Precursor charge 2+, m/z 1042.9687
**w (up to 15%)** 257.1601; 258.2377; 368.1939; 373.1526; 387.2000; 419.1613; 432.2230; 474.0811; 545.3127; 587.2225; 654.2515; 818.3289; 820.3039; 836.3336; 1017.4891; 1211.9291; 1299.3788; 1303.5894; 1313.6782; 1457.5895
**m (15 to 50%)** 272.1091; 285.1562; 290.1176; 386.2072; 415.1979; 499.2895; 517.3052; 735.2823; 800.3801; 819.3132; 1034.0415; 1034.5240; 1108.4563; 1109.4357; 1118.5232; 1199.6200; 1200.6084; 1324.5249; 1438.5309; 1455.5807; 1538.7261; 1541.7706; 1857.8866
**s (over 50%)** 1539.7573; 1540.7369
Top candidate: MSAMENATSNATDMIGNLTL (90%)
Chemical formula: C83H141N23O33S3 | Monoisotopic mass: 2083.9224 Da | Precursor error: +0.2 ppm | Explained intensity: 36% | Bonds covered: 7 of 19 | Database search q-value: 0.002 | Source protein: ATP synthase gamma chain (atpG, Q1CX34) | Order not fixed by the main ion series: M1-A3, M4-A7, S9-A11, T12-D13, G16-L20
Annotation: 285.1562: internal IGN, 386.2072: internal GNLT, 1324.5249: b13, 499.2895: y5-H2O, 272.1091: b3-H2O, 735.2823: b7, 1455.5807: b14, 290.1176: b3, 1108.4563: b11, 517.3052: y5, 1438.5309: b14-NH3, 819.3132: b8-NH3, 836.3336: b8, 818.3289: b8-H2O, 419.1613: internal SAME

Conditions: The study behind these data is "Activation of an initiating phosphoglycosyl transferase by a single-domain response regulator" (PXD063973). The sample analysed here came from Myxococcus xanthus DK 1622. The sample: strain: DK1622 background; material: cells. Proteolysis: trypsin. Measured on Orbitrap Exploris 480 (HCD).